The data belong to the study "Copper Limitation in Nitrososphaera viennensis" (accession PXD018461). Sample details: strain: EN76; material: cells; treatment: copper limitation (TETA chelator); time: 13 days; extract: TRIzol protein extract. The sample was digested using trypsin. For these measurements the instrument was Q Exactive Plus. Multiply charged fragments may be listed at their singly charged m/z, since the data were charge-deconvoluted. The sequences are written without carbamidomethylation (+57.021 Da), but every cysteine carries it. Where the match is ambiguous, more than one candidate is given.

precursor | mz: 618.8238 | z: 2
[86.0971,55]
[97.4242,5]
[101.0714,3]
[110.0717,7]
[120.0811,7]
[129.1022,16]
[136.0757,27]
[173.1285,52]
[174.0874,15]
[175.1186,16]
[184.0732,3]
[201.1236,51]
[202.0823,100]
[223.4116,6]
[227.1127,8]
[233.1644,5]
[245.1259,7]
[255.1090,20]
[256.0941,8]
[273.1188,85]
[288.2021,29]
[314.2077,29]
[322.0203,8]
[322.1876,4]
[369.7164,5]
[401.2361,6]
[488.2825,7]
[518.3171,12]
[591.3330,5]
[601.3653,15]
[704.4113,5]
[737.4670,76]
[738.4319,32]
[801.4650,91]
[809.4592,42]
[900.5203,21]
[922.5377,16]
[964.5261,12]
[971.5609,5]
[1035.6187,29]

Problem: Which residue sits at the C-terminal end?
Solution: Arginine (R)

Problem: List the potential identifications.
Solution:
#1 NSAYPLGM(+15.99)VLR: 0.99

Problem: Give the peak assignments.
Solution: {"86.0971": "immonium L/I", "136.0757": "immonium Y", "174.0874": "a2+", "175.1186": "y1+", "184.0732": "b2-H2O+", "202.0823": "b2+", "245.1259": "a3+", "255.1090": "b3-H2O+", "256.0941": "b3-NH3+", "273.1188": "b3+", "288.2021": "y2+", "401.2361": "y7++", "591.3330": "y5+", "704.4113": "y6+", "737.4670": "y7-CH4SO+", "801.4650": "y7+", "964.5261": "y8+", "971.5609": "y9-CH4SO+"}

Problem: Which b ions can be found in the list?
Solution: b2 and b3.